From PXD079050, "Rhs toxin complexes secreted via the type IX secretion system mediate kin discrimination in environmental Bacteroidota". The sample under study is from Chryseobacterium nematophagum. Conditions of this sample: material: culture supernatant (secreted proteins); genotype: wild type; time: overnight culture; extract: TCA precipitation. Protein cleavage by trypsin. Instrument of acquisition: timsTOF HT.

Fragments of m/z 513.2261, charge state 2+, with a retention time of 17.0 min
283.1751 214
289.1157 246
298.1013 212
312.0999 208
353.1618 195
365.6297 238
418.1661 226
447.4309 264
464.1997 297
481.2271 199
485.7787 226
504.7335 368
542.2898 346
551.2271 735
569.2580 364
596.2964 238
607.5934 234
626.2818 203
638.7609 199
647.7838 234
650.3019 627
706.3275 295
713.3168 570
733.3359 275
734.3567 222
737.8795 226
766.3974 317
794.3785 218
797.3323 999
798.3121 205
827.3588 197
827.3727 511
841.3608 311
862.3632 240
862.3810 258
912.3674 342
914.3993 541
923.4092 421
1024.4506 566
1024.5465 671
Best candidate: VEM(+15.99)VSDDSK
Certainty: confident
Other contenders: -
Monoisotopic mass: 1024.4383 Da
Error: -0.6 ppm
Matched intensity: 25%
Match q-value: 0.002
Protein: Biotin carboxyl carrier protein of acetyl-CoA carboxylase (accB, A0A3M7L821)
Position in protein: 74-82
Protein's organism: Chryseobacterium nematophagum
Order not fixed by the main ion series: V1-E2, D6-K9
Peak identities: y7 = 797.3323; y5 = 551.2271; y6 = 650.3019; y4 = 464.1997; y7-CH4SO = 733.3359; y8-CH4SO = 862.3810; parent-CH4SO²⁺ = 481.2271